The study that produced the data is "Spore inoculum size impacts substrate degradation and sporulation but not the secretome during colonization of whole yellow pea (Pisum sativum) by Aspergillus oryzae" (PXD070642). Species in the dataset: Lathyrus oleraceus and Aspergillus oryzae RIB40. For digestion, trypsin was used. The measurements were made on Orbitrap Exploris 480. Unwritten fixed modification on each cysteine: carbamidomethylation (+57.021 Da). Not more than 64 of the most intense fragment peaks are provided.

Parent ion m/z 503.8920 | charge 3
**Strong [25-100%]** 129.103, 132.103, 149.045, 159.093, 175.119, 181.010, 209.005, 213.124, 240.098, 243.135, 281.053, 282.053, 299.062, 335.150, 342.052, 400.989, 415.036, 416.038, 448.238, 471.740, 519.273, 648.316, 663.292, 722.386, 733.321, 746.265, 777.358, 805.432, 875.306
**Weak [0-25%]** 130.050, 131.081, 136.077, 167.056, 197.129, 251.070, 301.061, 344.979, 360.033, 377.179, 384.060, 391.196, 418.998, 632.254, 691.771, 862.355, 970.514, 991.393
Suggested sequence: KVDCTEEEALCR - near certain, 99%
Mods: only the fixed ones; Chemical formula: C59H100N18O24S2; Calculated monoisotopic mass: 1508.6599 Da; Explained intensity: 19%; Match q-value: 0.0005; Neutral mass: 1508.654 Da; Specificity: one end was not made by the enzyme
Identified fragments: 175.119 y_1+, 335.150 y_2+, 448.238 y_3+, 519.273 y_4+, 648.316 y_5+, 733.321 b_6+, 777.358 y_6+, 862.355 b_7+